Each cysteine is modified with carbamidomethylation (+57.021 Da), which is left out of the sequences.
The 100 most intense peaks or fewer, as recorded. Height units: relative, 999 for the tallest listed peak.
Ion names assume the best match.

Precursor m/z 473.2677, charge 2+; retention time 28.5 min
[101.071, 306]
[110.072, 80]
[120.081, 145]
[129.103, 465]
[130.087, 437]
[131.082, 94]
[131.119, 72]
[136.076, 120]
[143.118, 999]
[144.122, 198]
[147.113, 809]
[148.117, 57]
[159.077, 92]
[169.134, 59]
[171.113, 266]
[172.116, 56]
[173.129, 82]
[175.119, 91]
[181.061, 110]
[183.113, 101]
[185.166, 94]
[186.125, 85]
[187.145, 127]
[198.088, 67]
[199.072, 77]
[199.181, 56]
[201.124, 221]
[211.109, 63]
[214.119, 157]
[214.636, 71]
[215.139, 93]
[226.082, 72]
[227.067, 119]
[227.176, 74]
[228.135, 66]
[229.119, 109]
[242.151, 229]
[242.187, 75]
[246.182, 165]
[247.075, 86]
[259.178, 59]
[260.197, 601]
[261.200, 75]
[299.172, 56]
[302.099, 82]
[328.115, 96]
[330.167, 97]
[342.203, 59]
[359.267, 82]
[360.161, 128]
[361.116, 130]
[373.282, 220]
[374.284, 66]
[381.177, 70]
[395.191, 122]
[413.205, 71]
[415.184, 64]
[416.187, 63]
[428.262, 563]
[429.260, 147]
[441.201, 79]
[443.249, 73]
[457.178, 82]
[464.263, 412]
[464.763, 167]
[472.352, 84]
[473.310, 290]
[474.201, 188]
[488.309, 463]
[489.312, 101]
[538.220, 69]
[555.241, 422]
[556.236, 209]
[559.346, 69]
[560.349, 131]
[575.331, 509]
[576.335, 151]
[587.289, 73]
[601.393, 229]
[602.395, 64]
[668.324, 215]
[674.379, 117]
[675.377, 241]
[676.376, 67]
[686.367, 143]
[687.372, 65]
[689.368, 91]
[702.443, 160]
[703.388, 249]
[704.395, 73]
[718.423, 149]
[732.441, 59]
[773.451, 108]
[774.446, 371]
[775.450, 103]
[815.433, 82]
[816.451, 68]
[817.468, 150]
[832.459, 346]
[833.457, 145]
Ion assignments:
y1: 147.11
y2: 260.20
y3: 373.28
y4: 488.31
y5: 601.39
y6: 702.44
y7: 817.47
y1-H2O: 129.10
y1-NH3: 130.09
y2-H2O: 242.19
b2-H2O: 226.08
b2-NH3: 227.07
b3-NH3: 328.12
b4-NH3: 441.20
b5-H2O: 555.24
b6-H2O: 668.32
a1: 101.07
prec-H2O²⁺: 464.26
internal-DTL: 330.17
internal-LDI: 342.20
internal-TLDI: 443.25
y1 13C: 148.12
y2 13C: 261.20
y3 13C: 374.28
prec-H2O²⁺ 13C: 464.76
y4 13C: 489.31
y5 13C: 602.40
Putative peptide: QDTLDILK
Chance of being right: 0.99
Modifications: none | Chemical formula: C41H72N10O15 | Calculated monoisotopic mass: 944.5179 Da | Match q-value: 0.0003 | Precursor neutral mass: 944.521 Da | Order not shown by the fragments: none

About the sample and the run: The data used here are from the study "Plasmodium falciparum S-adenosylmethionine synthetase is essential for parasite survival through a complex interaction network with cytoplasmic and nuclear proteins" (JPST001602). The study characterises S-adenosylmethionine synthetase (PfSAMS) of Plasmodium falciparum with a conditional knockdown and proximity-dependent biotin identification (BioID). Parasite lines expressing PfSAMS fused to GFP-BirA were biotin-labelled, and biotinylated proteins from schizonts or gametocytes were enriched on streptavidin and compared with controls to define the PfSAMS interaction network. Sample conditions: organism: Plasmodium falciparum; strain: NF54; extract: streptavidin pull-down of biotinylated proteins; method: nanoLC-MS/MS Orbitrap Exploris 480 DDA positive mode. enzyme=trypsin. Frag. method: HCD.